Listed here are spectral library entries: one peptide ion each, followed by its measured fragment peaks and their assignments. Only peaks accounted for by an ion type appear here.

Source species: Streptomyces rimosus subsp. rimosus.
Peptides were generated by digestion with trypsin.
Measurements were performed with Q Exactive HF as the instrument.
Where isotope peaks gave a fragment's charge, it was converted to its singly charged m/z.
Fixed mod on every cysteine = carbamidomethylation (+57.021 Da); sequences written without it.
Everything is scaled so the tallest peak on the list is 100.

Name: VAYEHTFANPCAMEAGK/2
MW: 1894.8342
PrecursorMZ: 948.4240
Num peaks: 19
136.076 60 Y immonium
147.113 17 y1
204.135 45 y2
239.115 21 HT internal
267.110 17 EH internal
275.171 49 y3
404.218 16 y4
535.263 20 y5
600.280 44 b5
701.336 34 b6
708.325 18 y13-H2O++
848.399 17 b7
863.375 100 y8
919.426 27 b8
977.429 22 y9
1033.478 46 b9
1195.522 33 y11
1296.577 33 y12
1433.647 28 y13
Estimated probability: 99%

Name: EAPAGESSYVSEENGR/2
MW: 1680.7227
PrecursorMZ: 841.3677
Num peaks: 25
141.103 31 AP-CO internal
169.098 33 AP internal
173.093 11 a2
175.120 15 y1
201.088 9 b2
226.120 24 PAG internal
232.142 5 y2
258.110 5 AGE internal
280.130 17 b3-H2O
298.141 7 b3
346.185 10 y3
351.170 9 b4-H2O
355.163 51 PAGE internal
408.191 6 b5-H2O
442.194 13 PAGES internal
475.230 16 y4
691.302 83 y6
790.372 54 y7
953.438 37 y8
1040.470 54 y9
1127.503 100 y10
1256.545 16 y11
1313.567 92 y12
1384.606 34 y13
1481.654 81 y14
Estimated probability: 99%